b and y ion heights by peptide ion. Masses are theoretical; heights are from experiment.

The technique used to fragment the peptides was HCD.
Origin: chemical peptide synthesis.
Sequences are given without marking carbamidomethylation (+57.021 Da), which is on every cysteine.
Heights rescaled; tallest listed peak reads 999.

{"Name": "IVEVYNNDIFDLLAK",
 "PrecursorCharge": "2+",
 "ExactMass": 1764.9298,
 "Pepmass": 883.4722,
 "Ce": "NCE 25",
 "mzs": [147.113,213.160,218.150,342.202,441.271,444.318,663.340,706.413,712.875,777.396,819.497,1048.567,1162.610,1325.674,1424.742,1553.785],
 "intensities": [221,676,187,999,346,92,139,247,154,212,130,375,716,970,493,414],
 "assignment": ["y1","b2","y2","b3","b4","y4","y11++","y6","y12++","y13++","y7","y9","y10","y11","y12","y13"]}

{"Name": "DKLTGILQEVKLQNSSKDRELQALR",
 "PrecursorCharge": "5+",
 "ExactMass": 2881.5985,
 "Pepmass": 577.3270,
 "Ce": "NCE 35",
 "mzs": [175.119,244.129,258.145,288.203,300.695,314.687,357.213,359.240,376.888,405.898,434.909,435.258,443.267,458.261,472.923,487.299,499.779,500.780,515.282,515.609,549.314,553.304,564.828,596.003,600.383,608.344,628.358,628.366,629.025,651.860,666.700,672.039,708.881,714.726,718.734,729.425,752.420,772.911,790.115,799.443,809.122,829.453,842.805,869.509,885.526,893.500,943.034,998.552,999.547,1000.553,1007.556,1071.585],
 "intensities": [593,873,24,47,207,21,500,88,21,68,120,87,519,138,55,105,118,248,697,50,17,274,500,901,264,463,999,999,692,344,526,624,523,654,26,47,838,665,75,19,364,876,179,31,83,516,280,33,54,18,214,64],
 "assignment": ["y1","b2","b5++","y2","y5++","b6++","b3","y3","y9+++","y10+++","y11+++","b8++","y7++","b4","y12+++","y4","b9++","y8++","b5","y13+++","b10++","y14+++","y9++","y15+++","y5","y10++","b17+++","b6","y16+++","y11++","b18+++","y17+++","y12++","y18+++","b19+++","y6","y19+++","y13++","y20+++","b21+++","y21+++","y14++","y22+++","b8","y7","y15++","y16++","b9","b18++","y8","y17++","y18++"]}

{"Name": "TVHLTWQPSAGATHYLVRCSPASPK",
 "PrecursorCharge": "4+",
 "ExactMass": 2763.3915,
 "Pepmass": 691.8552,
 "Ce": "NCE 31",
 "mzs": [147.113,201.123,244.166,331.198,338.182,369.700,433.730,451.266,472.247,499.287,552.314,601.305,625.320,633.656,676.342,707.867,738.393,758.390,822.420,857.938,866.452,901.454,902.451,949.981,1001.520,1014.010],
 "intensities": [246,238,420,113,409,110,87,176,79,63,399,64,83,365,145,130,295,247,604,338,274,347,318,999,97,86],
 "assignment": ["y1","b2","y2","y3","b3","b6++","b7++","b4","y12+++","y5","b5","y17+++","b12++","y18+++","y19+++","y12++","b6","y13++","y15++","y16++","b7","y17++","y8","y18++","y9","y19++"]}

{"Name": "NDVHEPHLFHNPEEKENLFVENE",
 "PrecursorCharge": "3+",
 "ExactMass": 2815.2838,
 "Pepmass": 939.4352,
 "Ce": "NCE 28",
 "mzs": [148.060,230.077,262.103,329.146,391.146,415.183,466.204,471.725,490.214,545.259,595.247,613.789,637.283,670.810,719.337,783.858,829.359,848.379,864.397,864.410,912.427,942.443,976.948,1033.969,1089.511,1090.511,1111.529,1121.547,1164.046,1213.580,1226.570,1244.580,1278.101,1340.613,1476.685,1695.751],
 "intensities": [172,530,571,258,196,96,475,93,107,66,999,267,35,707,28,122,198,241,46,46,86,228,89,125,299,399,195,54,200,135,117,78,69,189,182,38],
 "assignment": ["y1","b2","y2","b3","y3","b7++","b4","b8++","y4","b9++","b5","b10++","y5","b11++","b12++","b13++","b7","b14++","y14++","y7","b15++","b8","b16++","b17++","b9","b18++","y18++","y9","b19++","b20++","b10","y20++","b21++","b11","y12","b14"]}

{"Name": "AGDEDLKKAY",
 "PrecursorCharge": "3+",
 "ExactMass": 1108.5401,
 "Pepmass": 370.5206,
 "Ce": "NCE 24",
 "mzs": [129.066,182.081,244.093,253.118,255.158,311.700,365.174,369.213,373.135,381.213,429.222,433.735,464.740,488.162,491.248,509.308,519.759,622.392,737.419,857.436,866.462],
 "intensities": [34,30,11,14,2,124,1,15,3,16,23,67,2,20,216,27,999,15,17,12,6],
 "assignment": ["b2","y1","b3","y2","y4++","y5++","b7++","y6++","b4","y3","b8++","y7++","b9++","b5","y8++","y4","y9++","y5","y6","b8","y7"]}

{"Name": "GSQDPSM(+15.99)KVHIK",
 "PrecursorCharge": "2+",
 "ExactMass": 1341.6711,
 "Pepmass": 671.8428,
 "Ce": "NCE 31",
 "mzs": [145.061,147.113,260.197,273.119,388.146,397.256,478.273,496.324,535.787,542.248,598.790,599.816,624.419,643.332,771.455,858.487,946.430,955.539,1070.566,1083.489,1196.573],
 "intensities": [109,359,377,142,560,436,957,95,169,516,215,141,83,148,66,97,165,999,351,175,58],
 "assignment": ["b2","y1","y2","b3","b4","y3","y8++","y4","y9++","b10++","b11++","y10++","y5","y11++","y6","y7","b9","y8","y9","b10","b11"]}

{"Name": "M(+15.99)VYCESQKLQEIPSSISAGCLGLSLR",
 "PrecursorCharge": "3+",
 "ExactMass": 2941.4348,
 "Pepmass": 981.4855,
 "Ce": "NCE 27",
 "mzs": [175.119,247.111,288.203,375.235,410.174,488.319,517.277,521.720,545.341,570.205,573.819,578.262,642.292,658.425,699.248,706.813,709.377,763.355,765.919,786.280,811.881,818.455,855.397,875.477,898.913,914.338,946.514,1015.059,1033.546,1042.433,1079.089,1146.630,1155.517,1187.126,1228.069,1233.662,1267.141,1283.576,1320.694,1348.673,1412.618,1417.747,1525.703,1530.831,1659.873],
 "intensities": [47,145,28,89,131,38,8,31,107,31,6,30,170,50,61,486,490,105,63,25,15,58,10,324,13,69,177,8,504,33,12,97,88,9,7,69,18,40,88,52,103,999,209,38,19],
 "assignment": ["y1","b2","y2","y3","b3","y4","y10++","b8++","y5","b4","y11++","b9++","b10++","y6","b5","b11++","y14++","b12++","y15++","b6","b13++","y7","b14++","y8","b15++","b7","y9","y19++","y10","b8","y20++","y11","b9","y22++","b22++","y12","y23++","b10","y13","y24++","b11","y14","b12","y15","y16"]}

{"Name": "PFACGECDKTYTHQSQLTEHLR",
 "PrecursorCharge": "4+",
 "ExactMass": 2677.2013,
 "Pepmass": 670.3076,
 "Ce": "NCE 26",
 "mzs": [175.119,245.128,316.166,556.296,565.901,594.912,637.598,655.352,672.990,675.293,675.350,708.975,735.011,768.436,784.319,788.355,812.034,861.057,896.495,983.527],
 "intensities": [99,282,75,93,143,101,82,180,80,133,75,103,117,182,79,332,999,439,80,163],
 "assignment": ["y1","b2","b3","y9++","b14+++","b15+++","b16+++","y5","y16+++","b17+++","y11++","b18+++","y18+++","y6","b13++","y19+++","y20+++","y21+++","y7","y8"]}

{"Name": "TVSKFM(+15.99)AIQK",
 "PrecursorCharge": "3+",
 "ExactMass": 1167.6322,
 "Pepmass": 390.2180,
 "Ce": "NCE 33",
 "mzs": [138.089,147.113,201.123,275.171,377.202,388.255,441.249,459.293,484.765,534.299,606.328,753.396,781.391,881.491,968.523],
 "intensities": [27,573,345,550,27,315,252,477,427,29,357,999,24,48,55],
 "assignment": ["y2++","y1","b2","y2","y6++","y3","y7++","y4","y8++","y9++","y5","y6","b7","y7","y8"]}

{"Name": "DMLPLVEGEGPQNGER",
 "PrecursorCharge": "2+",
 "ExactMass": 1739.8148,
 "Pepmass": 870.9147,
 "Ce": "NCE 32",
 "mzs": [175.119,247.075,360.159,361.183,457.212,475.226,536.736,570.296,586.271,603.284,669.364,691.339,700.337,747.881,757.359,886.401,943.423,1072.465,1171.534,1284.618,1381.671,1494.755],
 "intensities": [146,362,62,55,72,60,21,78,39,17,61,517,169,46,562,114,858,999,670,211,753,22],
 "assignment": ["y1","b2","b3","y3","b4","y4","y10++","b5","y11++","y5","b6","y13++","y6","y14++","y7","y8","y9","y10","y11","y12","y13","y14"]}